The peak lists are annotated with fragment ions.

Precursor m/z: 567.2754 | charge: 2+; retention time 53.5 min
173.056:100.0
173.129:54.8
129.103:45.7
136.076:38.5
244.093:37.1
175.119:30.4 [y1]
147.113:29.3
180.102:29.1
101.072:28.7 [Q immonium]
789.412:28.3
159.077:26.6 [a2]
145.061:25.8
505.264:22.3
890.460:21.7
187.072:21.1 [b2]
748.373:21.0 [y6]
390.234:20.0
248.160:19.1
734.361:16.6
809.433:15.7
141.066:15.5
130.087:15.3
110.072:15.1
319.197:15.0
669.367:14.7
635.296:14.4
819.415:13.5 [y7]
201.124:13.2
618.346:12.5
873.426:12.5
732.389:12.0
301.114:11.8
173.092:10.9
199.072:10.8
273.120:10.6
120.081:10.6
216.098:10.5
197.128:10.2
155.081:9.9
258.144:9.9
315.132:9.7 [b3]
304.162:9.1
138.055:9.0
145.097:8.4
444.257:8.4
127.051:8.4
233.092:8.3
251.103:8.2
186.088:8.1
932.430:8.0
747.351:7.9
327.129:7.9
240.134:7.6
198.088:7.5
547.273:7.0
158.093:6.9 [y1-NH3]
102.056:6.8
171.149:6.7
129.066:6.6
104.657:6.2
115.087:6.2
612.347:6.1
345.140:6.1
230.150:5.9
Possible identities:
1. ADQASMQNIR, probability 75%
Precursor neutral mass: 1132.536 Da

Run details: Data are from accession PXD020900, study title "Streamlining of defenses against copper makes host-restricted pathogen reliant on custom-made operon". Sample from Bordetella bronchiseptica. The sample: material: cells; medium: Stainer-Scholte medium. Proteins were cut into peptides with trypsin. MS used: Q Exactive.